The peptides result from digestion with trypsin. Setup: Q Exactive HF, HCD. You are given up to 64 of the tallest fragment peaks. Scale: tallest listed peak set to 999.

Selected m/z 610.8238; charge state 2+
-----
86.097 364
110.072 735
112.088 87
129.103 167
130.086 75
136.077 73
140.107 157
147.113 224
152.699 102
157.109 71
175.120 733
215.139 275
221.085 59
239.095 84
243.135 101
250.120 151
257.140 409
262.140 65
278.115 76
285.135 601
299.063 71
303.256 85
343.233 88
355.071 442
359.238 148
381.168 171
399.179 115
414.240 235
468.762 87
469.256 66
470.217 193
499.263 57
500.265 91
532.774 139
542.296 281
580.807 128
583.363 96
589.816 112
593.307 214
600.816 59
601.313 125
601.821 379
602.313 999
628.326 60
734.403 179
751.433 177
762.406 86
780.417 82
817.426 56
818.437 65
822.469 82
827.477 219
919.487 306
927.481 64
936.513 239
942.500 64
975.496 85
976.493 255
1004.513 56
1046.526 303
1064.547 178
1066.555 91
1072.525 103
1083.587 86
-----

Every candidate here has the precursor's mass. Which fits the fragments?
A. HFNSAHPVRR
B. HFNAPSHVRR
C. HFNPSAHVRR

HFNAPSHVRR, option B. Matching b and y ions: 9 for A, 11 for B and 9 for C.

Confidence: 99%
Matched peaks:
110.072: imm(H)
112.088: imm(R-NH3)
157.109: y1-H2O
175.120: y1
257.140: a2
285.135: b2
381.168: b3-H2O
399.179: b3
468.762: y8(2+)
470.217: b4
542.296: y9(2+)
601.821: parent-H2O(2+)
602.313: parent-NH3(2+)
734.403: y6-NH3
751.433: y6
822.469: y7
919.487: y8-NH3
936.513: y8
1046.526: b9
1066.555: y9-NH3
1083.587: y9